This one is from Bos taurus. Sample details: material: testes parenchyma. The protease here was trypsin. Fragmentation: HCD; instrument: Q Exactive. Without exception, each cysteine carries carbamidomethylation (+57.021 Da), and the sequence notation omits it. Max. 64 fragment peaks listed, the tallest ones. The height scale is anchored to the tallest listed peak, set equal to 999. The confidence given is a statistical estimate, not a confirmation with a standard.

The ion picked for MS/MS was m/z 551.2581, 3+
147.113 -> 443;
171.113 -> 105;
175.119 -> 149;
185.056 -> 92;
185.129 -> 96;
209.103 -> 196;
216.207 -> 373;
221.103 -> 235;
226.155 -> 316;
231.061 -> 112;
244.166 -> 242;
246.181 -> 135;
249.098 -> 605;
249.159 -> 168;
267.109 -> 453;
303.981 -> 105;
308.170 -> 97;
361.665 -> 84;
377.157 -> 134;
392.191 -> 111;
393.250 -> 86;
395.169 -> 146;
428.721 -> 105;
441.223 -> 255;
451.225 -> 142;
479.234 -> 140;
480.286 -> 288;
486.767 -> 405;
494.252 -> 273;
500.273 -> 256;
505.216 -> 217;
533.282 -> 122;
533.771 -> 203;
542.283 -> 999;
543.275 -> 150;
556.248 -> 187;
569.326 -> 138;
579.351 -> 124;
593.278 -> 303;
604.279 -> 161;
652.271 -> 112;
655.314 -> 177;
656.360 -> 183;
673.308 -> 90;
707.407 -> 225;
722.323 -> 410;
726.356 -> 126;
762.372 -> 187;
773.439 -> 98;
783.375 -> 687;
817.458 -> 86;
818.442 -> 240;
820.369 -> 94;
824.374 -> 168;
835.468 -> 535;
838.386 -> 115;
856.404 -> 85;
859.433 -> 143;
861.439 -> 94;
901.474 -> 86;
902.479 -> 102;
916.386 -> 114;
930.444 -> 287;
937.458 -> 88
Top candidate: HAVGNNEFGAVDHER
Probability correct: 99%
Chemical formula: C69H102N24O24
Precursor mass error: +1.6 ppm
Intensity explained: 24%
Bonds covered: 11 of 14
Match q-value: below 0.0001
Taxon: Bos taurus
Order taken from the database: H1-A2, G4-N5, H13-E14
Fragment assignments: y1 at 175.119 | y3 at 441.223 | y4 at 556.248 | y5 at 655.314 | y6 at 726.356 | y7 at 783.375 | y7++ at 392.191 | y8 at 930.444 | b2 at 209.103 | b3 at 308.170 | b5 at 479.234 | b6 at 593.278 | b7 at 722.323 | b7++ at 361.665
Probable second peptide in the scan: EHQQVSFVK, charge 2, m/z 551.29; its peaks: y1 at 147.113 | y2 at 246.181 | b2 at 267.109 | y3 at 393.250 | b3 at 395.169 | y5 at 579.351 | y6 at 707.407 | y7 at 835.468